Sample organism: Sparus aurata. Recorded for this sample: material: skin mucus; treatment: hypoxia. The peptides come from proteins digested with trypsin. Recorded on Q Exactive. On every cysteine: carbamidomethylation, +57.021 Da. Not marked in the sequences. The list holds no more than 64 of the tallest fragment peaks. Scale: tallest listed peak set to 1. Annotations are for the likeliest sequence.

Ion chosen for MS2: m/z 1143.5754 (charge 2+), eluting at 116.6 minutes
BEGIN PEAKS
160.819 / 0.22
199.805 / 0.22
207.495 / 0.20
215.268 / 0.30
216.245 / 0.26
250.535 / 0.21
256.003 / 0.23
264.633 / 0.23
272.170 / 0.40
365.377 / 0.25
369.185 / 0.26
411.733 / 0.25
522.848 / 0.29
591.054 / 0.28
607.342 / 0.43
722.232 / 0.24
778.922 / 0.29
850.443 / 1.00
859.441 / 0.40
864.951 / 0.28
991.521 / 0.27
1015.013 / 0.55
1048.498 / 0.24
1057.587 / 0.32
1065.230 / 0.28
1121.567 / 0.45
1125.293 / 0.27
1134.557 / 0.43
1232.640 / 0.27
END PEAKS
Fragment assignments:
y2 272.170
y3-NH3 369.185
y10^2 607.342
y14^2 850.443
y7 859.441
y17^2 1015.013
y9 1057.587
precursor-H2O^2 1134.557
Sequences that fit:
- AGELTDEEVERVVTIMQNPR (confidence 0.90)
Modified residues: none | Formula: C95H160N28O35S | Theoretical neutral mass: 2285.1322 Da | Mass error: +1.8 ppm | Explained intensity: 41% | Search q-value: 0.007 | From protein: Small ribosomal subunit protein uS13 (RPS18, A0A671TID1) | Residues: 83-102 | Stretches of unproven order: A1-E3, L4-D6, E7-E10, T14-N18, P19-R20